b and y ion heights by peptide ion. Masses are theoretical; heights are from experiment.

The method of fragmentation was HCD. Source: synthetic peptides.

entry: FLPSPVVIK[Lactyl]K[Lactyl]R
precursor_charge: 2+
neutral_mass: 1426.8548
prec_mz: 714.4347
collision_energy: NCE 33
MZ: [175.12, 261.16, 358.21, 375.24, 492.32, 535.83, 575.35, 584.36, 640.90, 688.44, 740.43, 787.50, 886.57, 983.62, 1070.66, 1167.71]
ab: [18, 14, 2, 10, 81, 10, 27, 18, 3, 55, 2, 89, 23, 100, 28, 81]
annotation: ["y(1)", "b(2)", "b(3)", "y(2)", "y(7)++", "y(8)++", "y(3)", "y(9)++", "y(10)++", "y(4)", "b(7)", "y(5)", "y(6)", "y(7)", "y(8)", "y(9)"]

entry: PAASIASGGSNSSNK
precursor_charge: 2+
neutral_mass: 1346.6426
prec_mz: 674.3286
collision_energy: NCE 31
MZ: [147.11, 169.10, 240.13, 261.16, 327.17, 348.19, 419.19, 435.22, 440.25, 511.29, 598.32, 712.36]
ab: [13, 100, 91, 11, 80, 16, 4, 32, 16, 7, 5, 3]
annotation: ["y(1)", "b(2)", "b(3)", "y(2)", "b(4)", "y(3)", "y(9)++", "y(4)", "b(5)", "b(6)", "b(7)", "b(9)"]

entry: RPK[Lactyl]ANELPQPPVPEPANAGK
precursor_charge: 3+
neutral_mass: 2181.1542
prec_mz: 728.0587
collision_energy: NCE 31
MZ: [102.57, 147.11, 195.11, 204.13, 254.16, 263.16, 275.17, 279.16, 320.18, 384.70, 389.21, 392.20, 441.25, 454.28, 489.77, 490.26, 538.79, 553.80, 557.30, 602.82, 639.36, 686.35, 700.39, 707.89, 768.40, 783.40, 829.43, 881.48, 954.50, 978.54, 979.52, 1013.53, 1076.57, 1106.60, 1204.63]
ab: [1, 19, 4, 7, 1, 2, 4, 2, 3, 13, 3, 8, 5, 3, 2, 5, 100, 3, 33, 6, 1, 5, 6, 8, 29, 41, 3, 59, 1, 2, 15, 2, 40, 63, 1]
annotation: ["y(2)++", "y(1)", "y(4)++", "y(2)", "b(2)", "b(4)++", "y(3)", "y(6)++", "b(5)++", "b(6)++", "y(4)", "y(8)++", "b(7)++", "b(3)", "b(8)++", "y(10)++", "y(11)++", "b(9)++", "y(6)", "y(12)++", "b(5)", "y(7)", "b(12)++", "y(14)++", "b(6)", "y(8)", "y(16)++", "b(7)", "b(17)++", "b(8)", "y(10)", "y(19)++", "y(11)", "b(9)", "y(12)"]

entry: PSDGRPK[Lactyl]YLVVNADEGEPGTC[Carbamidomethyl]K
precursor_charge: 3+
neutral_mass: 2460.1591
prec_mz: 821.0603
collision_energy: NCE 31
MZ: [147.11, 185.09, 300.12, 307.14, 405.71, 408.19, 465.21, 487.24, 513.24, 543.78, 593.32, 638.78, 642.85, 691.31, 699.87, 735.39, 792.90, 810.41, 857.43, 950.46, 973.47, 974.97, 1053.02, 1086.56, 1139.04, 1185.63, 1284.69, 1469.77]
ab: [86, 9, 13, 2, 16, 2, 21, 74, 20, 98, 81, 2, 18, 2, 8, 1, 14, 22, 15, 100, 34, 14, 1, 45, 2, 53, 23, 2]
annotation: ["y(1)", "b(2)", "b(3)", "y(2)", "b(7)++", "y(3)", "y(4)", "b(8)++", "b(5)", "b(9)++", "b(10)++", "y(12)++", "b(11)++", "y(6)", "b(12)++", "b(13)++", "b(14)++", "b(7)", "b(15)++", "b(17)++", "b(8)", "y(17)++", "y(18)++", "b(9)", "y(20)++", "b(10)", "b(11)", "b(13)"]

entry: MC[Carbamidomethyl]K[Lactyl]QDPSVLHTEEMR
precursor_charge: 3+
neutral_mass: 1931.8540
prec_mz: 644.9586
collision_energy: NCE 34
MZ: [175.12, 306.16, 401.68, 435.20, 458.22, 507.76, 551.27, 564.24, 599.80, 657.31, 665.29, 721.34, 749.84, 802.35, 821.40, 915.44, 1014.50, 1101.54, 1198.59, 1313.62, 1441.67, 1498.67]
ab: [47, 36, 22, 9, 13, 6, 9, 13, 100, 17, 68, 8, 8, 93, 18, 73, 14, 13, 82, 24, 5, 5]
annotation: ["y(1)", "y(2)", "y(6)++", "y(3)", "y(7)++", "y(8)++", "y(9)++", "y(4)", "y(10)++", "y(11)++", "y(5)", "y(12)++", "b(12)++", "y(6)", "y(13)++", "y(7)", "y(8)", "y(9)", "y(10)", "y(11)", "y(12)", "b(12)"]

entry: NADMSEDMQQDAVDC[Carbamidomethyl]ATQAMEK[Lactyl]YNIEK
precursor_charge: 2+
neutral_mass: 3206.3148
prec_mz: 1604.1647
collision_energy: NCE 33
MZ: [147.11, 186.09, 301.11, 432.15, 503.28, 666.35, 763.26, 866.46, 995.50, 1126.54, 1197.58]
ab: [28, 83, 71, 36, 100, 82, 41, 48, 74, 79, 48]
annotation: ["y(1)", "b(2)", "b(3)", "b(4)", "y(4)", "y(5)", "b(7)", "y(6)", "y(7)", "y(8)", "y(9)"]

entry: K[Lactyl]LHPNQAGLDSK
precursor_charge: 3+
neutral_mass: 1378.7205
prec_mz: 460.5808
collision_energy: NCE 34
MZ: [147.11, 226.14, 234.14, 295.66, 314.21, 331.68, 349.17, 395.71, 431.23, 451.27, 459.74, 462.26, 465.24, 519.28, 533.77, 548.32, 590.31, 590.31, 662.36, 718.37, 790.42, 832.42, 861.46, 918.48, 929.47]
ab: [33, 2, 100, 1, 13, 27, 29, 18, 4, 93, 1, 11, 2, 66, 1, 2, 32, 32, 40, 3, 22, 6, 3, 10, 8]
annotation: ["y(1)", "b(3)++", "y(2)", "y(6)++", "b(2)", "b(5)++", "y(3)", "b(6)++", "b(7)++", "b(3)", "b(8)++", "y(4)", "y(9)++", "y(5)", "y(10)++", "b(4)", "y(11)++", "y(6)", "b(5)", "y(7)", "b(6)", "y(8)", "b(7)", "b(8)", "y(9)"]

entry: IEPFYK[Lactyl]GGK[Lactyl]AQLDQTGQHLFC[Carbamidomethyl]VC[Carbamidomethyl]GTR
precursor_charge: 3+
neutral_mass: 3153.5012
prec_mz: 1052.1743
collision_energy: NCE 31
MZ: [175.12, 243.13, 340.19, 450.20, 487.26, 650.32, 682.35, 718.33, 752.32, 839.87, 850.43, 960.45, 964.48, 1096.02, 1149.53, 1153.04, 1235.63, 1282.12, 1334.61, 1363.69, 1411.67, 1563.72, 1678.74]
ab: [87, 100, 25, 17, 41, 5, 8, 11, 5, 44, 29, 8, 50, 30, 17, 18, 4, 93, 14, 7, 19, 11, 22]
annotation: ["y(1)", "b(2)", "b(3)", "y(7)++", "b(4)", "b(5)", "b(11)++", "y(12)++", "y(6)", "y(14)++", "b(6)", "y(16)++", "b(8)", "y(18)++", "y(9)", "y(20)++", "b(10)", "b(21)++", "y(11)", "b(11)", "b(23)++", "y(13)", "y(14)"]

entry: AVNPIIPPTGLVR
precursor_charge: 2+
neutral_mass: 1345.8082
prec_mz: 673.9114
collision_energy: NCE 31
MZ: [171.11, 175.12, 274.19, 285.16, 370.23, 382.21, 426.77, 444.29, 495.29, 531.84, 545.34, 608.38, 642.39, 739.45, 852.53, 965.61, 1062.67, 1176.71]
ab: [33, 50, 1, 18, 20, 9, 2, 3, 12, 6, 1, 5, 8, 100, 26, 5, 18, 1]
annotation: ["b(2)", "y(1)", "y(2)", "b(3)", "y(7)++", "b(4)", "y(8)++", "y(4)", "b(5)", "y(10)++", "y(5)", "b(6)", "y(6)", "y(7)", "y(8)", "y(9)", "y(10)", "y(11)"]